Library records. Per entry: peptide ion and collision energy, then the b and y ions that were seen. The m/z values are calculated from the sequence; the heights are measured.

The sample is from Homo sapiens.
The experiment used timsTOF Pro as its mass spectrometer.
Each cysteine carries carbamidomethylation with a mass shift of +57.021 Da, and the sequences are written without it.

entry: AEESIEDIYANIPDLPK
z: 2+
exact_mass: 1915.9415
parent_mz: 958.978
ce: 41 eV
mz: [330.130, 357.250, 417.162, 530.246, 569.329, 659.288, 682.413, 774.315, 796.456, 867.493, 887.399, 1030.557, 1050.463, 1258.668, 1348.627, 1387.710, 1500.794, 1673.791]
intensity: [37.18, 52.88, 50.39, 38.01, 100.00, 39.67, 15.70, 27.27, 38.84, 33.06, 16.53, 38.84, 7.44, 14.88, 19.84, 20.67, 46.29, 7.44]
annotation: ["b3", "y3", "b4", "b5", "y5", "b6", "y6", "b7", "y7", "y8", "b8", "y9", "b9", "y11", "b12", "y12", "y13", "b15"]

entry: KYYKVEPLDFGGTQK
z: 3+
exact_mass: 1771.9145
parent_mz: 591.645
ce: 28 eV
mz: [275.171, 292.166, 376.219, 406.221, 433.241, 454.747, 455.229, 481.751, 490.262, 511.289, 568.803, 583.324, 637.330, 642.337, 659.854, 670.848, 682.392, 741.385, 749.882, 752.357, 811.435, 865.441, 962.494, 1091.537, 1136.599]
intensity: [33.94, 61.47, 14.67, 44.04, 40.36, 45.87, 24.77, 100.00, 40.36, 66.06, 82.57, 49.54, 57.81, 32.10, 34.86, 29.35, 19.26, 34.86, 56.88, 31.20, 8.26, 77.98, 25.68, 8.26, 27.51]
annotation: ["y2", "b2", "y3", "b6 2+", "y4", "b7 2+", "b3", "y9 2+", "y5", "b8 2+", "b9 2+", "b4", "y6", "b10 2+", "y12 2+", "b11 2+", "b5", "y13 2+", "b13 2+", "y7", "b6", "y8", "y9", "y10", "b9"]

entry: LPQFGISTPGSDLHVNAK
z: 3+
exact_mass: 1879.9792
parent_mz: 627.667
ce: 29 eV
mz: [284.664, 332.193, 339.203, 341.206, 431.261, 486.271, 519.272, 543.293, 568.320, 569.796, 613.312, 656.377, 669.854, 681.404, 698.365, 743.409, 775.404, 835.928, 844.456, 883.463, 884.455, 940.485, 941.509, 1037.537, 1138.585, 1200.589, 1225.617]
intensity: [92.09, 100.00, 22.78, 71.29, 37.62, 30.69, 89.11, 29.71, 58.40, 71.29, 74.27, 18.81, 10.89, 38.62, 42.58, 31.69, 39.60, 48.51, 18.81, 84.18, 41.58, 40.60, 8.91, 59.42, 12.87, 9.90, 21.78]
annotation: ["y5 2+", "y3", "b3", "y6 2+", "y4", "b4", "y10 2+", "b5", "y5", "y11 2+", "y12 2+", "b6", "y13 2+", "y6", "y14 2+", "b7", "b15 2+", "y16 2+", "b8", "y8", "y17 2+", "y9", "b9", "y10", "y11", "b12", "y12"]

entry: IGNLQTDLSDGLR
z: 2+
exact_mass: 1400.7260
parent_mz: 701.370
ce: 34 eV
mz: [285.156, 345.224, 398.240, 460.251, 526.298, 547.283, 627.346, 660.367, 742.373, 775.394, 876.442, 1004.501, 1057.516, 1117.585, 1227.622, 1231.628, 1288.649]
intensity: [48.05, 31.45, 57.62, 42.04, 14.14, 100.00, 10.96, 48.05, 14.14, 24.73, 80.57, 72.07, 19.08, 33.57, 7.78, 8.83, 13.43]
annotation: ["b3", "y3", "b4", "y4", "b5", "y5", "b6", "y6", "b7", "y7", "y8", "y9", "b10", "y10", "b12", "y11", "y12"]

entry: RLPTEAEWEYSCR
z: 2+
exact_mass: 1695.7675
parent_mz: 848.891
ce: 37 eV
mz: [797.415, 900.367, 1029.409, 1100.447, 1112.537, 1427.590, 1522.663]
intensity: [34.42, 44.26, 40.99, 59.03, 100.00, 60.64, 22.95]
annotation: ["b7", "y6", "y7", "y8", "b9", "y11", "b12"]

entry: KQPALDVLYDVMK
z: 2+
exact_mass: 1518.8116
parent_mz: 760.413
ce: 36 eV
mz: [653.362, 865.514, 867.464, 982.491, 1095.575, 1143.604, 1166.613, 1263.665]
intensity: [13.89, 13.89, 16.66, 100.00, 73.63, 43.07, 30.57, 45.83]
annotation: ["b6", "b8", "y7", "y8", "y9", "b10", "y10", "y11"]

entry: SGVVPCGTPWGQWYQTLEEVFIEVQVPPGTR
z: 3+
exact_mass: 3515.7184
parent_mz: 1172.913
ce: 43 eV
mz: [244.129, 343.198, 527.294, 621.846, 626.362, 754.421, 758.350, 853.489, 982.532, 1095.616, 1242.684, 1331.669, 1341.753, 1430.719, 1587.771]
intensity: [15.42, 5.47, 100.00, 38.79, 27.86, 11.44, 17.91, 21.89, 20.40, 11.94, 10.45, 4.48, 24.88, 10.45, 8.95]
annotation: ["b3", "b4", "y5", "y11 2+", "y6", "y7", "b8", "y8", "y9", "y10", "y11", "y22 2+", "y12", "y24 2+", "y27 2+"]

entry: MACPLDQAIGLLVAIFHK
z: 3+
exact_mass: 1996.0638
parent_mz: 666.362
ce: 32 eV
mz: [363.116, 414.261, 460.168, 544.324, 555.855, 615.361, 688.279, 712.917, 714.430, 816.338, 817.985, 827.514, 887.375, 898.000, 940.598, 997.619, 1057.480, 1110.703, 1181.740, 1309.799]
intensity: [52.88, 81.74, 50.00, 46.14, 100.00, 31.74, 25.95, 28.86, 45.19, 36.55, 95.21, 24.04, 8.65, 48.07, 8.65, 18.27, 21.15, 50.98, 28.86, 10.58]
annotation: ["b3", "y7 2+", "b4", "y4", "y10 2+", "y5", "b6", "y13 2+", "y6", "b7", "y15 2+", "y7", "b8", "y16 2+", "y8", "y9", "b10", "y10", "y11", "y12"]

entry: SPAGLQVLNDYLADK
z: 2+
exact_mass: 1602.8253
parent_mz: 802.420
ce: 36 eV
mz: [262.140, 313.151, 333.177, 426.235, 554.293, 609.324, 653.362, 766.446]
intensity: [100.00, 52.88, 52.88, 70.12, 35.62, 28.74, 70.12, 57.47]
annotation: ["y2", "b4", "y3", "b5", "b6", "y5", "b7", "b8"]

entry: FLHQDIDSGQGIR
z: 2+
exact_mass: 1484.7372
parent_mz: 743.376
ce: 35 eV
mz: [345.224, 398.219, 526.277, 617.337, 641.304, 732.363, 845.448, 956.447, 960.474, 1088.533, 1198.549, 1225.592]
intensity: [78.71, 16.39, 47.53, 100.00, 60.64, 42.63, 85.25, 37.70, 36.06, 19.68, 36.06, 47.53]
annotation: ["y3", "b3", "b4", "y6", "b5", "y7", "y8", "b8", "y9", "y10", "b11", "y11"]

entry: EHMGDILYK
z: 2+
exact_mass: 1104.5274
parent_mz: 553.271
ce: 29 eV
mz: [267.109, 310.176, 398.149, 423.260, 536.344, 570.198, 683.282, 708.393, 796.366, 839.433, 959.429]
intensity: [8.65, 31.74, 45.19, 34.62, 24.04, 8.65, 9.61, 100.00, 21.15, 72.12, 32.69]
annotation: ["b2", "y2", "b3", "y3", "y4", "b5", "b6", "y6", "b7", "y7", "b8"]

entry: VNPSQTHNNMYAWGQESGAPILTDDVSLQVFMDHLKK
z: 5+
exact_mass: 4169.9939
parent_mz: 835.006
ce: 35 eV
mz: [275.208, 388.292, 509.281, 525.351, 526.262, 562.251, 573.310, 640.378, 643.783, 679.301, 722.903, 771.418, 780.416, 800.852, 837.930, 888.453, 918.487, 929.402, 944.995, 992.454, 1001.538, 1017.555, 1036.948, 1050.064, 1085.583, 1114.093, 1123.495, 1157.609, 1222.130, 1258.698, 1286.558, 1314.671, 1345.730, 1357.595, 1364.109, 1444.798, 1543.675, 1559.825]
intensity: [34.96, 44.07, 28.66, 74.80, 44.75, 45.46, 16.09, 20.28, 54.54, 20.28, 29.37, 31.47, 6.29, 37.77, 16.09, 39.16, 9.09, 16.09, 36.35, 27.27, 27.98, 32.18, 6.29, 100.00, 51.03, 57.32, 18.18, 37.77, 29.37, 32.18, 30.76, 27.98, 22.38, 7.69, 35.67, 30.76, 13.99, 6.29]
annotation: ["y2", "y3", "y8 2+", "y4", "b5", "b10 2+", "y9 2+", "y5", "b11 2+", "b12 2+", "y12 2+", "y6", "y13 2+", "b14 2+", "y14 2+", "y15 2+", "y7", "b16 2+", "y16 2+", "b9", "y17 2+", "y8", "b19 2+", "y18 2+", "y19 2+", "y20 2+", "b10", "y21 2+", "y22 2+", "y10", "b11", "y24 2+", "y11", "b12", "b25 2+", "y12", "b13", "y13"]